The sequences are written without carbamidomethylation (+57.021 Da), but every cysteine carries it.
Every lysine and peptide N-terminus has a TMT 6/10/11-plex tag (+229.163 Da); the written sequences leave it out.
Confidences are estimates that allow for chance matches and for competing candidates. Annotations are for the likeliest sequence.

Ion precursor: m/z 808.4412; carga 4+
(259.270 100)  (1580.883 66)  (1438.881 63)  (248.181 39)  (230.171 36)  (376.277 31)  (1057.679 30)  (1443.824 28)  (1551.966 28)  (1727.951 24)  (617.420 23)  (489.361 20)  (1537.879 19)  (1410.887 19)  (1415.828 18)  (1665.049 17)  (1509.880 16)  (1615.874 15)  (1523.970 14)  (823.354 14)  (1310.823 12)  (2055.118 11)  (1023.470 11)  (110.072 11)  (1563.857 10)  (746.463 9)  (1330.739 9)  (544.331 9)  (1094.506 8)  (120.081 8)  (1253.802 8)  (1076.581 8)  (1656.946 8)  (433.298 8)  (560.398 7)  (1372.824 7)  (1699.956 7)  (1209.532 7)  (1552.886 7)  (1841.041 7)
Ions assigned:
823.354 → y6
1023.470 → y8
1094.506 → y9
1209.532 → y10
544.331 → b3
1057.679 → b6
1253.802 → b8
1310.823 → b9
1438.881 → b10
1551.966 → b11
1665.049 → b12
1410.887 → a10
1523.970 → a11
110.072 → H immonium
230.171 → tag ion
ID: SNIVGKPVGQLLLNEN[Deamidated]ATVTYCHSR via the M+1 peak 85%
Mods: deamidation on N16
Elemental formula: C135[13C]8H235N37[15N]2O43S
Backbone bonds with an ion: 11 of 24
Source protein: Bifunctional protein FolD (folD, P54382)
Protein's organism: Bacillus subtilis
Measured neutral mass: 3229.736 Da (M+1 peak)

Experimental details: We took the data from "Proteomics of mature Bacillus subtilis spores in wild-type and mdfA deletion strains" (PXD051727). organism=Bacillus subtilis PY79. The enzyme used for digestion was trypsin. Instrument used: Orbitrap Fusion.